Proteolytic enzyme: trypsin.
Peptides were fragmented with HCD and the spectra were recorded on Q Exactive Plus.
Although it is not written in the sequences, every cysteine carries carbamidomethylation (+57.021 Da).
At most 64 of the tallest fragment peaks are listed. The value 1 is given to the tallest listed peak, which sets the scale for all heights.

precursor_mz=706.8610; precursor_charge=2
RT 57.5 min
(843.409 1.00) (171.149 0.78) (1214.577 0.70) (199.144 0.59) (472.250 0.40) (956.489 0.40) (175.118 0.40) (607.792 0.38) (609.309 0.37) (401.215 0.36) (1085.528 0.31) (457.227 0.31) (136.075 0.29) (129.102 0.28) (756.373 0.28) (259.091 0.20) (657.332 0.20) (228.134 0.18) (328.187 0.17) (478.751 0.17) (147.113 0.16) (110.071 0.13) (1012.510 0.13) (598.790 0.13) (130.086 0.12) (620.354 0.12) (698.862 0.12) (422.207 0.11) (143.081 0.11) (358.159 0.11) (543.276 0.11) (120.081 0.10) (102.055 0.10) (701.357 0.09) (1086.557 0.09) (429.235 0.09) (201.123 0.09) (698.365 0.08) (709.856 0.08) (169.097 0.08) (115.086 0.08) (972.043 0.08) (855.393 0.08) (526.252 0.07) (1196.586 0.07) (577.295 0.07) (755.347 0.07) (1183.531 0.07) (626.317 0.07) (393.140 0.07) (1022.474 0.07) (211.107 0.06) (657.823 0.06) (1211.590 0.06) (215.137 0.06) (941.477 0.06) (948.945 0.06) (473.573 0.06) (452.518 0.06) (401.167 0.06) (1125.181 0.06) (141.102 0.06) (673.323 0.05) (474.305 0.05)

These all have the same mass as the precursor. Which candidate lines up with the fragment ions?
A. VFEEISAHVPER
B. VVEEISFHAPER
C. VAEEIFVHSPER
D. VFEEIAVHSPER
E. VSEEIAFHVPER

Candidate B, VVEEISFHAPER.

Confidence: very high
Matched peaks: 102.055 Imm-E, 110.071 Imm-H, 120.081 Imm-F, 141.102 int(AP-CO), 169.097 int(AP), 171.149 a2, 175.118 y1, 199.144 b2, 201.123 int(IS), 259.091 int(EE), 328.187 b3, 358.159 int(VEE), 401.215 y3, 422.207 y7++, 429.235 a4, 457.227 b4, 472.250 y4, 478.751 y8++, 543.276 y9++, 598.790 y10-H2O++, 607.792 y10++, 609.309 y5, 657.332 b6, 756.373 y6, 843.409 y7, 941.477 b8, 956.489 y8, 1012.510 b9, 1085.528 y9, 1214.577 y10